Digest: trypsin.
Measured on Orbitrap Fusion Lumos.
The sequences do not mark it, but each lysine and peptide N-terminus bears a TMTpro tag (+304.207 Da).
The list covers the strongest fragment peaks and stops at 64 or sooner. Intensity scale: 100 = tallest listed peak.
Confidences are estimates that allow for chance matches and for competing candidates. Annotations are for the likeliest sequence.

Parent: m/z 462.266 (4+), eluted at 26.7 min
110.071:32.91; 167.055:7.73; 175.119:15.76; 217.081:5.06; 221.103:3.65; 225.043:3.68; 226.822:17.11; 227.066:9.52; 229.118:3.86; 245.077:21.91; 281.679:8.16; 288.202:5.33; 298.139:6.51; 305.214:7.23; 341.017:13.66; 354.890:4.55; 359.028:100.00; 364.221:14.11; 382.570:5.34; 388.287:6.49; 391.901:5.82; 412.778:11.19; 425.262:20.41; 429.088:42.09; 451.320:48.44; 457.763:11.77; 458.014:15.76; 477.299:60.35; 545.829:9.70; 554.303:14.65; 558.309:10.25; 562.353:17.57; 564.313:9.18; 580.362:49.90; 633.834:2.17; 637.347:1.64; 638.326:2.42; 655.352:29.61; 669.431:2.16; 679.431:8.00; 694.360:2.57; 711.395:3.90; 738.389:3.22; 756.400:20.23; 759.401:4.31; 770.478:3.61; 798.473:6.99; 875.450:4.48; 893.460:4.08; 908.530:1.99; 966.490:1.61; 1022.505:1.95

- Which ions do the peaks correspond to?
  y(1) (175.12); y(2) (288.20); y(3) (425.26); y(4) (554.30); y(5) (655.35); y(6) (756.40); y(7) (893.46); y(8) (1022.51); b(2)++ (412.78); b(3)++ (477.30); b(4)++ (545.83); b(4)+++ (364.22); b(7)++ (711.40); y(5)-H2O (637.35); y(5)-NH3 (638.33); y(6)-H2O (738.39); y(7)-H2O (875.45); parent-H2O++++ (457.76); parent-NH3++++ (458.01); imm. H (110.07); cleaved tag (305.21)

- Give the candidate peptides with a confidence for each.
  SKEHTTEHLR (0.99)

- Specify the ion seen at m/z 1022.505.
  At m/z 1022.505: y(8), corresponding to the last 8 residues (EHTTEHLR), charge 1+.